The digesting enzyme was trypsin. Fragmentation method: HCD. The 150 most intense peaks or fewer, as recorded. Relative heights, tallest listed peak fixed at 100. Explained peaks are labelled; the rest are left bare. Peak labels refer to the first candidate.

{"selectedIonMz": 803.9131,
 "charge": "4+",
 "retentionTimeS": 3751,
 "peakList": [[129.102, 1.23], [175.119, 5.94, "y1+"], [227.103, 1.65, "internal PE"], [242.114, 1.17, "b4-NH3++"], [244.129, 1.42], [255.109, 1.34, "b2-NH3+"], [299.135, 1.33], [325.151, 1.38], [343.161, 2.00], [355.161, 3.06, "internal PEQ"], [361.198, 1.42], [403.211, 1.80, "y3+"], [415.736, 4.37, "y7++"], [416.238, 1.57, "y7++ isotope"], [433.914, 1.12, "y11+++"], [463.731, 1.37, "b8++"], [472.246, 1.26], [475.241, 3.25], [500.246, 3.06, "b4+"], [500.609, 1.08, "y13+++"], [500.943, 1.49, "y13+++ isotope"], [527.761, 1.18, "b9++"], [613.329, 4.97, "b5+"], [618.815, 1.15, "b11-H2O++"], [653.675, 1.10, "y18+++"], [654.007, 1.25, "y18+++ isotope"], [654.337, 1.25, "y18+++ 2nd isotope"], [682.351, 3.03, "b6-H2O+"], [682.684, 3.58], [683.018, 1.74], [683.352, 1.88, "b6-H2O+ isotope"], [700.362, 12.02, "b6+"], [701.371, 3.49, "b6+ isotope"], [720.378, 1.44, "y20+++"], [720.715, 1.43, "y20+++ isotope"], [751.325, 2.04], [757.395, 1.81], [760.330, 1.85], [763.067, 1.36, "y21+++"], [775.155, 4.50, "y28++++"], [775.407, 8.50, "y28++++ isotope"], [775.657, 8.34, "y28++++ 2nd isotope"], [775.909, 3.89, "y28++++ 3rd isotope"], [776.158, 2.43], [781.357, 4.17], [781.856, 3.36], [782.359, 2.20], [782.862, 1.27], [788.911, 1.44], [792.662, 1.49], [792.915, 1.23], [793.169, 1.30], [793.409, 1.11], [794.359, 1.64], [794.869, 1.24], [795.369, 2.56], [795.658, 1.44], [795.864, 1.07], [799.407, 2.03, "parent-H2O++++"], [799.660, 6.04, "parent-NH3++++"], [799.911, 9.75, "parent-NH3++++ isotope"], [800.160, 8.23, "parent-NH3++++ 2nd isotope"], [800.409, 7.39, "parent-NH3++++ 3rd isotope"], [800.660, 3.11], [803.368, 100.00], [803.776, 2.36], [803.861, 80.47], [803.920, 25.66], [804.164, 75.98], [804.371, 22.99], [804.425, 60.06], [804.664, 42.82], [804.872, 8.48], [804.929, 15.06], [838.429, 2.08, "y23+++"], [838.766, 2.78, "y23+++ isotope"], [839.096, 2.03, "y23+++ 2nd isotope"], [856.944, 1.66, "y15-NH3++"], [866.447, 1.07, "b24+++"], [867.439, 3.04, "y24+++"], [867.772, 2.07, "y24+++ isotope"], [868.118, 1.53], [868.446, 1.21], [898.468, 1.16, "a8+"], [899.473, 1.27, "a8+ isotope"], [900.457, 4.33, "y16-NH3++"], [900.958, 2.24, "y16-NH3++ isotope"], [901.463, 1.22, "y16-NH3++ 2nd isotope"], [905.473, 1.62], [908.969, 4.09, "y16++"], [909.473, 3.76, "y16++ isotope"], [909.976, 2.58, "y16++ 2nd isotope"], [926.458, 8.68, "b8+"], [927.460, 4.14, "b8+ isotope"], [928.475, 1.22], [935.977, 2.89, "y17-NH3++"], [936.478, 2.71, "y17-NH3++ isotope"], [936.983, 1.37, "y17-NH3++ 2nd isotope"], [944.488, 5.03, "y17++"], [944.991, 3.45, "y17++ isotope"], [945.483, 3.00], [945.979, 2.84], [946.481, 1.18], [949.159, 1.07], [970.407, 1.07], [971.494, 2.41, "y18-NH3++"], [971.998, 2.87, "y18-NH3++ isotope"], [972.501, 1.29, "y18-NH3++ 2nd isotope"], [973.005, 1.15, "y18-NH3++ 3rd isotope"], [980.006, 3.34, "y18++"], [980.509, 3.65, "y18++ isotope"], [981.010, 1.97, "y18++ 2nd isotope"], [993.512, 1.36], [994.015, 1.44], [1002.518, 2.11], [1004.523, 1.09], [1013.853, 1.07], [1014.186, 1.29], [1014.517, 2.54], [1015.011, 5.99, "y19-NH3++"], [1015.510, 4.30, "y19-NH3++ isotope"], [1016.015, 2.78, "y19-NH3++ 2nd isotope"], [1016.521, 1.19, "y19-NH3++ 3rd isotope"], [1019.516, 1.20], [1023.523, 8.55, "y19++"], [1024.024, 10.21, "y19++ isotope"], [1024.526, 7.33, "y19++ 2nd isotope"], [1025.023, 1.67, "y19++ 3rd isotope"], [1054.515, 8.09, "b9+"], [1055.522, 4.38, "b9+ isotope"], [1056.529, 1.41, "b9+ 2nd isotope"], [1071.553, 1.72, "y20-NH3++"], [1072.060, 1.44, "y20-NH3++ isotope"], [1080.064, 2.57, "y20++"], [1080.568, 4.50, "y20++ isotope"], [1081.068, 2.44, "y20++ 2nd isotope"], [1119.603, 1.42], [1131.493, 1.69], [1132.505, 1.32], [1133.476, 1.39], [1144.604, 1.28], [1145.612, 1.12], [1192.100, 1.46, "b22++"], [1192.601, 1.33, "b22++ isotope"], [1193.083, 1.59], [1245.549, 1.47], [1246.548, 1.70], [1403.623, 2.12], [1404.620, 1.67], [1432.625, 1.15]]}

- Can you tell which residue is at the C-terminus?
  Arginine, written R.

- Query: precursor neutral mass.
  Evaluating 4 × (m/z − 1.00728) gives 3211.623 Da.

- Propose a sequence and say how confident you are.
  DRVEISPEQLSAASTEAERLAELTGRPMR, probability 99%